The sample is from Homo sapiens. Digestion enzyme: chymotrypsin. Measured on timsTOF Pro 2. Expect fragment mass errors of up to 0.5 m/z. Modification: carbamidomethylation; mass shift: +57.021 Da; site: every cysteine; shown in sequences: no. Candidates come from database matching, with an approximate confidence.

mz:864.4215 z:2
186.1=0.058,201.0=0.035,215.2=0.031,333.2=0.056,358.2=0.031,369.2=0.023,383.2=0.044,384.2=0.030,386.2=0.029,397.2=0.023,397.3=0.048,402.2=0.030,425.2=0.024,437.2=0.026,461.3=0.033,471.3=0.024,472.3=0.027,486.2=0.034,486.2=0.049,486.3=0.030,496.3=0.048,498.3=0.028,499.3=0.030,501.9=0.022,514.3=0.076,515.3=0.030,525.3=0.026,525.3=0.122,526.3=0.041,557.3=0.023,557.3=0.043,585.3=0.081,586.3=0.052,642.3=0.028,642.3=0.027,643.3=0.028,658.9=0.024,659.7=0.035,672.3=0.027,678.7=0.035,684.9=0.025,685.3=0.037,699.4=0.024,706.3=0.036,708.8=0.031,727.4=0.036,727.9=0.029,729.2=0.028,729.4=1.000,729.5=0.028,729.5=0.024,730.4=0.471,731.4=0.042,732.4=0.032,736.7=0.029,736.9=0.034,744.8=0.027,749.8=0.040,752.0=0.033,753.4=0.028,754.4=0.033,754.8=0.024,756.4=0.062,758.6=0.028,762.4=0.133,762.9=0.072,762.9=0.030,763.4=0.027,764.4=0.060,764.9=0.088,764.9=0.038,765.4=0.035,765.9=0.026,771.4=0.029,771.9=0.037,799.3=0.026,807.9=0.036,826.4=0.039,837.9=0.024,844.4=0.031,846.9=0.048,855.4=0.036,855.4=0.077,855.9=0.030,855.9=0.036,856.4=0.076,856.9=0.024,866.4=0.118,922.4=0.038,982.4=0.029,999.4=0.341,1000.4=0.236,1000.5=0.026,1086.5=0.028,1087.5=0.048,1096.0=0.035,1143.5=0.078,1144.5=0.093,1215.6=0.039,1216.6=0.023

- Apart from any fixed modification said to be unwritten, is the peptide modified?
  No modification to report.

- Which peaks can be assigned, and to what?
    729.4 y6
  999.4 b14
  1000.4 b14 13C
  762.4 b19 2+
  866.4 b13-H2O
  585.3 b8
  1143.5 y12
  514.3 b7
  756.4 b11
  333.2 y2
  496.3 b7-H2O
  826.4 y7-H2O
  201.0 b2
  461.3 y3
  358.2 a5
  844.4 y7
  486.3 a7
  386.2 b5
  642.3 b9
  1086.5 y11
  425.2 b6-H2O
  699.4 b10

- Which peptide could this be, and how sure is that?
  LSGGAGAAGGGGADPGNKKW
Assignment confidence: very high

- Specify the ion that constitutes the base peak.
  Identity of m/z 729.4: y6 - the last 6 residues (PGNKKW), charge 1+.

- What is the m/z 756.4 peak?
  At m/z 756.4: b11, corresponding to the first 11 residues (LSGGAGAAGGG), charge 1+.

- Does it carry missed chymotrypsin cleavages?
  1 (after L1).